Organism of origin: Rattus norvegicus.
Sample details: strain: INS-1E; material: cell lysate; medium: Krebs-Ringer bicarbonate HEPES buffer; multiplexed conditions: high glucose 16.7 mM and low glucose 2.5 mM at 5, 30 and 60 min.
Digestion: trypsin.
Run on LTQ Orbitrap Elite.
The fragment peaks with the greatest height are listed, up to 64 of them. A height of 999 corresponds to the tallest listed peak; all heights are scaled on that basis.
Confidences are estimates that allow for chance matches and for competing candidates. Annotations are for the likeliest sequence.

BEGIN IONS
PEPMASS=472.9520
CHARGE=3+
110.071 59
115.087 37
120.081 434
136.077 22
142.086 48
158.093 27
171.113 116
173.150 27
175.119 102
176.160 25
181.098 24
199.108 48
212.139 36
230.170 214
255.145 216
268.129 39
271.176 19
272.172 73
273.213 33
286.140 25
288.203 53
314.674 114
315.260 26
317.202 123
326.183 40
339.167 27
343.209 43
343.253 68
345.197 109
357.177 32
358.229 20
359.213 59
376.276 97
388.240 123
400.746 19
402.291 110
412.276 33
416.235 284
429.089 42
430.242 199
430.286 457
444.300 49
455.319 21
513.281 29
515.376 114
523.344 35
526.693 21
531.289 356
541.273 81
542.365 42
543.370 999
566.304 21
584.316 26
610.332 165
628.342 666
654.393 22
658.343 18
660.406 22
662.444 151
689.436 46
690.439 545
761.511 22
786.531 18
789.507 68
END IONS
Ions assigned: 120.081 [imm F] | 158.093 [y1-NH3] | 171.113 [int. PT-CO] | 175.119 [y1] | 181.098 [int. PT-H2O] | 199.108 [int. PT] | 230.170 [whole tag] | 255.145 [y2-NH3] | 268.129 [int. PTS-H2O] | 272.172 [y2] | 286.140 [int. PTS] | 314.674 [y6²⁺] | 317.202 [b1] | 326.183 [y3-NH3] | 343.209 [y3] | 357.177 [int. PTSA] | 402.291 [a2] | 412.276 [b2-H2O] | 430.242 [y4] | 430.286 [b2] | 513.281 [y5-H2O] | 515.376 [a3] | 531.289 [y5] | 543.370 [b3] | 610.332 [y6-H2O] | 628.342 [y6] | 662.444 [a4] | 690.439 [b4] | 761.511 [a5] | 789.507 [b5]
Candidate: [TMT6plex]-SILFVPTSAPR
Confidence: near certain
Elemental formula: C63[13C]4H110N15[15N]O17 | Monoisotopic mass: 1415.8339 Da | Error: +0.2 ppm | Matched intensity: 77% | Bond coverage: 10 of 10 | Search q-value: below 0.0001 | Source protein: Endoplasmin (Hsp90b1, Q66HD0) | Position in protein: 385-395 | Taxon: Rattus norvegicus